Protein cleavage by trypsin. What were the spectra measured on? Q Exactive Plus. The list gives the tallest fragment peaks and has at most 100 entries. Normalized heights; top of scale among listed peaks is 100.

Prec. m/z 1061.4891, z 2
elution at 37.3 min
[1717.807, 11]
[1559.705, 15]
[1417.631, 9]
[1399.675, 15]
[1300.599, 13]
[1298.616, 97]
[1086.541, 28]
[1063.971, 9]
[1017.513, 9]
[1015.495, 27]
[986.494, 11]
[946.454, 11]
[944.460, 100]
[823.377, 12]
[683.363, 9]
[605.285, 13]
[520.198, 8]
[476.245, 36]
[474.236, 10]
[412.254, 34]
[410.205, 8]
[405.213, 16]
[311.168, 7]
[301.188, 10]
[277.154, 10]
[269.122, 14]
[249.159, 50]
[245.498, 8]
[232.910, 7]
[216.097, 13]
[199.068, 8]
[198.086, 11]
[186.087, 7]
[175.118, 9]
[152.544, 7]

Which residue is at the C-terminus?
It is lysine (K).

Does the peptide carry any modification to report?
Affirmative: carbamidomethylation on C6.

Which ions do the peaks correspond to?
{"476.245": "y5", "605.285": "y6 +E", "944.460": "y9 +PEL", "1015.495": "y10 +A", "1086.541": "y11 +A", "1298.616": "y13 +PD", "1399.675": "y14 +T", "1559.705": "y15 +C(+57.02)", "277.154": "b2 +YI", "405.213": "b3 +Q", "474.236": "b4-H2O", "249.159": "a2", "186.087": "NA internal", "198.086": "QS-H2O internal", "216.097": "QS internal"}

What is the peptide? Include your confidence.
YIQSAC(+57.02)TPDAAPELEGNASK
Conf.: 0.99

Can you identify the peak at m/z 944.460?
m/z 944.460 is identified as y9, representing the last 9 residues (PELEGNASK), charge 1+.

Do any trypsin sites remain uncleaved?
No missed sites.

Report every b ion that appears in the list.
b2 and b3.

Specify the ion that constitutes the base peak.
m/z 944.460 is assigned as y9, that is, the last 9 residues (PELEGNASK), charge 1+.